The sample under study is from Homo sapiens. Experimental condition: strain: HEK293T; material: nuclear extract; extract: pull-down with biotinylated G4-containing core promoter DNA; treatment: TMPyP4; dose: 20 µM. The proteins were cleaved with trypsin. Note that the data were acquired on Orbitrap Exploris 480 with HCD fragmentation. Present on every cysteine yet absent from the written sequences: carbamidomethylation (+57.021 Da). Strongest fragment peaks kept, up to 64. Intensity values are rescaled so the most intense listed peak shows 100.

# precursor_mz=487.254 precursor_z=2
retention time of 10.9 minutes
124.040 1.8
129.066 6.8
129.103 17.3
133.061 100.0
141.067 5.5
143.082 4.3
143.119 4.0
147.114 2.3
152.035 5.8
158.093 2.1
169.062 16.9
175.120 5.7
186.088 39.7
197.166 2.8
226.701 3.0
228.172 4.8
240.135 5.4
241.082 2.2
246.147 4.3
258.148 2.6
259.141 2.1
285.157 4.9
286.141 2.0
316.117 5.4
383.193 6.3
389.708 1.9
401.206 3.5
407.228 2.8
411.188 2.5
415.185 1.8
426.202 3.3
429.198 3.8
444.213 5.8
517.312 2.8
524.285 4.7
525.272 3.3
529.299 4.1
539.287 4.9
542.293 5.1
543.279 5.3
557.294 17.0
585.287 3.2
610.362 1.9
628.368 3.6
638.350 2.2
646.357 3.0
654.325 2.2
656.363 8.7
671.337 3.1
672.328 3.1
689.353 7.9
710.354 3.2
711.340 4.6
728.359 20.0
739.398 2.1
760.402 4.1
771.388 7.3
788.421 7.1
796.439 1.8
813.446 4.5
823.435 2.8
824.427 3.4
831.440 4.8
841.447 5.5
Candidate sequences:
- GQVKEEGIN	probable
Theoretical neutral mass: 972.4876 Da
Explained intensity: 65%
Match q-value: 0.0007
Source protein: Poly [ADP-ribose] polymerase 1 (PARP1, P09874)
Location: 509-517
Termini: one end was not made by the enzyme
Residues whose order the peaks leave open: G1-Q2, K4-E5
Marked peaks: 133.061: y1 | 158.093: a2 | 169.062: b2-NH3 | 186.088: b2 | 228.172: internal VK | 240.135: internal KE-H2O | 246.147: y2 | 258.148: internal KE | 285.157: b3 | 286.141: y3-NH3 | 316.117: internal EEG | 415.185: y4-NH3 | 429.198: internal EEGI | 444.213: internal KEEG | 524.285: b5-H2O | 525.272: b5-NH3 | 542.293: b5 | 671.337: b6 | 672.328: y6-NH3 | 689.353: y6 | 710.354: b7-H2O | 711.340: b7-NH3 | 728.359: b7 | 771.388: y7-NH3 | 788.421: y7 | 813.446: a8 | 823.435: b8-H2O | 824.427: b8-NH3 | 841.447: b8